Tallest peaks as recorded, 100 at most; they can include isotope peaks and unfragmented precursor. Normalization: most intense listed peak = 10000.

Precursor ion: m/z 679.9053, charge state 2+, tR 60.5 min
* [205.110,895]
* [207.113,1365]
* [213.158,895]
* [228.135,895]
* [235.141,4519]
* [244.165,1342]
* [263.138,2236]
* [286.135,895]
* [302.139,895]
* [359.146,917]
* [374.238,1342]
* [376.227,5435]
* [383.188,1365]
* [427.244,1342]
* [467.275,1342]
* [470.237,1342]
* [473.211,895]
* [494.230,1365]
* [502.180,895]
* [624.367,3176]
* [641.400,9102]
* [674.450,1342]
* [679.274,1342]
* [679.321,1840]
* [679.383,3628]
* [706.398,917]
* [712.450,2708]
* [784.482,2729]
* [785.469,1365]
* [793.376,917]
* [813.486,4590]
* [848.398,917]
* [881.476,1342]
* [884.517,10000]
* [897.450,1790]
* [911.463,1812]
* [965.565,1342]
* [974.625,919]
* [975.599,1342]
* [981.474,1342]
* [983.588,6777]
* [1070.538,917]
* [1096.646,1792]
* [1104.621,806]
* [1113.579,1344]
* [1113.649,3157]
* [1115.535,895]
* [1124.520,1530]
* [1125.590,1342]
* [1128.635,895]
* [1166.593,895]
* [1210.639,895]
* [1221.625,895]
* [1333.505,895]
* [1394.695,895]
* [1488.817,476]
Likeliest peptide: YVIVATAPGLNLK, confident
Mods: none; Elemental formula: C64H107N15O17; Precursor error: -0.7 ppm; Matched intensity: 46%; Bond coverage: 6 of 12; Stretches of unproven order: Y1-V2, T6-A7, P8-L10, N11-K13
Annotation: y3 = 374.238; y6 = 641.400; y8 = 813.486; y9 = 884.517; y10 = 983.588; b2 = 263.138; b3 = 376.227; y6-NH3 = 624.367; y10-H2O = 965.565; a2 = 235.141; VI internal = 213.158; LN internal = 228.135

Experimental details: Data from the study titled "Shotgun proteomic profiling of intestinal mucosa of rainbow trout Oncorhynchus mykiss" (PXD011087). The biological material was derived from Oncorhynchus mykiss. The sample: material: posterior intestinal mucosa; treatment: Yersinia ruckeri biotype 2 (A7959-11) bath exposure; time: 3 days post exposure; extract: FASP tryptic digest. The protease used was trypsin. Data were collected on TripleTOF 5600.